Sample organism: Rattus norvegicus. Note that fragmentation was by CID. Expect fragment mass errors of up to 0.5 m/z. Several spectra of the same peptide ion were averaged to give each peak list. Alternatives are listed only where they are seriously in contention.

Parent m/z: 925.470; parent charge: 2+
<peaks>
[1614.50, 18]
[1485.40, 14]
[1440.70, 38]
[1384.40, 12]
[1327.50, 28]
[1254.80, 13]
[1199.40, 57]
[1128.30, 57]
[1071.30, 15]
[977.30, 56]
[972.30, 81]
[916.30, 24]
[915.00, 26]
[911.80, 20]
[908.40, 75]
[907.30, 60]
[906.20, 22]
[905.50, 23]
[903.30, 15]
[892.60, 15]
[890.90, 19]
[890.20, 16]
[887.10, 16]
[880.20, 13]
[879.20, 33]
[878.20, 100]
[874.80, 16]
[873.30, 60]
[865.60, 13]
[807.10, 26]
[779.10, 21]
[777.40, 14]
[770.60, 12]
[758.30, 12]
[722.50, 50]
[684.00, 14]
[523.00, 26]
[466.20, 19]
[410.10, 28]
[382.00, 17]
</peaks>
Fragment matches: y4 at 466.20 | y6 at 758.30 | y7 at 873.30 | y8 at 972.30 | y9 at 1071.30 | y10 at 1128.30 | y11 at 1199.40 | y12 at 1327.50 | y13 at 1440.70 | y14 2+ at 770.60 | b4 at 410.10 | b5 at 523.00 | b7 at 722.50 | b8 at 779.10 | b9 at 878.20 | b10 at 977.30 | b13 at 1384.40 | b14 at 1485.40 | b15-H2O at 1614.50 | a4 at 382.00 | parent-H2O 2+ at 916.30 | b9 isotope at 879.20
Call: Q(-17.03)QAVLQAGVVDYETFAK
Estimated probability: 0.99
Mods: cyclisation to pyroglutamate on Q1; Monoisotopic mass: 1848.9258 Da; Intensity explained: 65%; Cleavages seen: 11 of 16